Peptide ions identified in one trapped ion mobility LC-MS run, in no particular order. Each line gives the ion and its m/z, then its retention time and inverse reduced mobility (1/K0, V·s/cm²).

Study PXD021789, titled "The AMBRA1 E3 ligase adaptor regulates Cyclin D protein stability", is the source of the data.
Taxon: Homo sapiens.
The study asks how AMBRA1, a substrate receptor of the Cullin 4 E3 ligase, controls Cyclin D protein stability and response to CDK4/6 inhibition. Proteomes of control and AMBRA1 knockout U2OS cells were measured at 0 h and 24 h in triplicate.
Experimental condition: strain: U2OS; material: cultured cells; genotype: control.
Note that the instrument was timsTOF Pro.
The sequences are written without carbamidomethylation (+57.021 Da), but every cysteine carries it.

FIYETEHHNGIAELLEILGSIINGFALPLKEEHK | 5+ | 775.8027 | 47.0 min | 1.021
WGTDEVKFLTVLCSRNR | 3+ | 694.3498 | 21.6 min | 0.913
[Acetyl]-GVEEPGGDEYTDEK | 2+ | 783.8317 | 14.4 min | 1.012
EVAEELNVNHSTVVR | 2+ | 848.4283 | 13.5 min | 1.102
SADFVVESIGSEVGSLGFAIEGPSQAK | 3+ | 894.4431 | 35.7 min | 1.130
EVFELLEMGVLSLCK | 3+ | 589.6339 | 38.9 min | 0.904
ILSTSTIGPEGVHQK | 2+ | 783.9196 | 12.9 min | 1.108
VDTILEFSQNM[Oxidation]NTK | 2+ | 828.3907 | 19.2 min | 1.067
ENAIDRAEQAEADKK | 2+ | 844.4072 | 8.6 min | 1.051
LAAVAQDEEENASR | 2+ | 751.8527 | 8.4 min | 0.990
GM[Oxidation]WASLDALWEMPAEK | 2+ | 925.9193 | 31.4 min | 1.132
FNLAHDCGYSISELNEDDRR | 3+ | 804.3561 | 23.8 min | 1.006
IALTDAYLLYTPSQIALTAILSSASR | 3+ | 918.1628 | 44.6 min | 1.051
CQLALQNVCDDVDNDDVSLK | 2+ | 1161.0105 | 22.1 min | 1.252
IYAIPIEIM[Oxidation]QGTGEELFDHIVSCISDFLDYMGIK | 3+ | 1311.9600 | 47.1 min | 1.230
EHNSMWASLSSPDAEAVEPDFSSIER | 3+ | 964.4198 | 26.4 min | 1.027
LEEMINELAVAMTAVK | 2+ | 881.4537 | 33.6 min | 1.193
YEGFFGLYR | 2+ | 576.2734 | 24.3 min | 0.917
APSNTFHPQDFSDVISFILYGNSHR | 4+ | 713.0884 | 37.5 min | 1.004
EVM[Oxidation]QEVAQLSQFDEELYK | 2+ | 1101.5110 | 25.9 min | 1.234
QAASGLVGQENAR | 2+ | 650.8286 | 7.4 min | 0.942
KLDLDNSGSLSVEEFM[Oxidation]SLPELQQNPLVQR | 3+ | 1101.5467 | 31.2 min | 1.105
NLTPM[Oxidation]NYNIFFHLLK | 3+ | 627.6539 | 31.2 min | 0.895
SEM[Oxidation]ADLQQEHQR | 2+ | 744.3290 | 1.5 min | 1.004
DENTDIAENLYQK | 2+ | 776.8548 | 16.3 min | 1.032
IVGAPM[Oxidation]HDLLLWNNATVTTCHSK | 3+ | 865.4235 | 21.8 min | 1.085
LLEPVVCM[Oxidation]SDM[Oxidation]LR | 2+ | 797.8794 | 19.2 min | 1.062
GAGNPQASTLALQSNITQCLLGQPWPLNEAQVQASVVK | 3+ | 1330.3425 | 36.4 min | 1.228
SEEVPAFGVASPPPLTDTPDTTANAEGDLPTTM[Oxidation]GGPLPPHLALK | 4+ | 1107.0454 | 30.1 min | 1.161
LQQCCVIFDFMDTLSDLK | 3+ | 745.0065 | 40.0 min | 0.975
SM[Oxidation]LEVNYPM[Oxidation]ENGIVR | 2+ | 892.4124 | 18.8 min | 1.097
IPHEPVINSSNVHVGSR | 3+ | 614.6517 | 13.1 min | 0.904
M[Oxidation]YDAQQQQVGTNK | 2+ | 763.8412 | 4.8 min | 0.994
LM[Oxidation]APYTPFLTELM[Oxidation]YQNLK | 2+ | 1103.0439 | 32.2 min | 1.248
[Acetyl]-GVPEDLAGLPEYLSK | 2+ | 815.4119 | 29.4 min | 1.069
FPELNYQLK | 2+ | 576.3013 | 21.0 min | 0.912
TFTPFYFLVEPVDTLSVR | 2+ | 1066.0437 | 39.8 min | 1.211